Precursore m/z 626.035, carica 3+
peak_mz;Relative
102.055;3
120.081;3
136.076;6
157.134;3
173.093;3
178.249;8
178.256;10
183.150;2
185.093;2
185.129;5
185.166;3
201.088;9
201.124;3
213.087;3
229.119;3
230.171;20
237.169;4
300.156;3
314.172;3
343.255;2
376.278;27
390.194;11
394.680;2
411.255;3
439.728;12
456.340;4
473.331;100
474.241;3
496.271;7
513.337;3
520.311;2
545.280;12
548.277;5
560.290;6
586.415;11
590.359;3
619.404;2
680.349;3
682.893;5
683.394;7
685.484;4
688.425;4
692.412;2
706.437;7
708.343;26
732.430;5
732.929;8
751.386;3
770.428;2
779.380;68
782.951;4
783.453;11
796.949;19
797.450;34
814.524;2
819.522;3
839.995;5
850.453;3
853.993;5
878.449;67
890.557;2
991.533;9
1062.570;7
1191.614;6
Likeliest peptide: [TMT6plex]-DEAYAVLAEVIPK[TMT6plex] - 99%
Modifications: a TMT 6/10/11-plex tag on the N-terminus and a TMT 6/10/11-plex tag on K13; Theoretical neutral mass: 1875.0759 Da; Matched intensity: 66%; Bonds covered: 11 of 12; Source protein: VanW family protein (Dhaf_3060, B8G022); Location: 54-66; Protein's organism: Desulfitobacterium hafniense; Observed mass: 1875.083 Da; Order taken from the database: D1-E2
Identified fragments: 102.055 -> imm. E | 136.076 -> imm. Y | 157.134 -> LA-28 internal | 173.093 -> EA-28 internal | 185.129 -> LA internal | 201.088 -> EA internal | 201.124 -> EV-28 internal | 229.119 -> EV internal | 230.171 -> intact tag | 237.169 -> y2^2 | 300.156 -> AEV internal | 314.172 -> LAE internal | 376.278 -> y1 | 473.331 -> y2 | 474.241 -> b2 | 545.280 -> b3 | 586.415 -> y3 | 680.349 -> a4 | 685.484 -> y4 | 708.343 -> b4 | 751.386 -> a5 | 779.380 -> b5 | 814.524 -> y5 | 850.453 -> a6 | 878.449 -> b6 | 991.533 -> b7 | 1062.570 -> b8 | 1191.614 -> b9
Likely also present: [TMT6plex]-LIYSIAENV (2+, m/z 625.87): 456.340 -> b2 | 619.404 -> b3 | 706.437 -> b4 | 819.522 -> b5 | 890.557 -> b6

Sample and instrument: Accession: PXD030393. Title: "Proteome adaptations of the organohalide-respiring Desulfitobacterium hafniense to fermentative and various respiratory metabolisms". Taxonomy: Desulfitobacterium hafniense DCB-2. Experimental condition: strain: DCB-2; material: cells; extract: OFF-Gel peptide fraction; fraction: 01. The protease here was trypsin. Fragmentation: HCD; instrument: Orbitrap Fusion Lumos.